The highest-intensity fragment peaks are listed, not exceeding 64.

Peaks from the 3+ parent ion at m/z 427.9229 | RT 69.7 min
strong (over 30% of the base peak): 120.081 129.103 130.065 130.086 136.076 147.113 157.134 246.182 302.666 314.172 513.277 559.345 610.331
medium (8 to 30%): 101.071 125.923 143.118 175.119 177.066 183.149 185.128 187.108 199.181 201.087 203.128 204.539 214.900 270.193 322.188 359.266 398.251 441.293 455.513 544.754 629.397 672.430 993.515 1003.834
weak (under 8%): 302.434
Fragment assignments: 101.071: Imm-Q, 129.103: y(1)-H2O, 130.086: y(1)-NH3, 147.113: y(1), 246.182: y(2), 270.193: b(2), 314.172: internal-LAE, 359.266: y(3), 398.251: b(3), 513.277: b(4), 559.345: y(5), 610.331: b(5), 672.430: y(6)
Candidate: RIQDPLAELVK
Confidence in the match: 50%
Also possible: RLQDPLAELVK (prob. 50%)
The I/L forms fit the peaks equally well.
Precursor neutral mass: 1280.747 Da

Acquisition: Methodological study of metaproteomics on mouse faeces, assessing sample preparation (with or without low speed centrifugation to remove debris) and data analysis strategies such as metagenome-derived versus single-organism databases and one- versus two-step searches. Metaproteome results are compared with metagenome taxonomy and function. Sample conditions: organism: mouse gut metagenome; material: faeces. The digest was prepared with trypsin. Fragmentation by HCD; spectra measured on Q Exactive HF.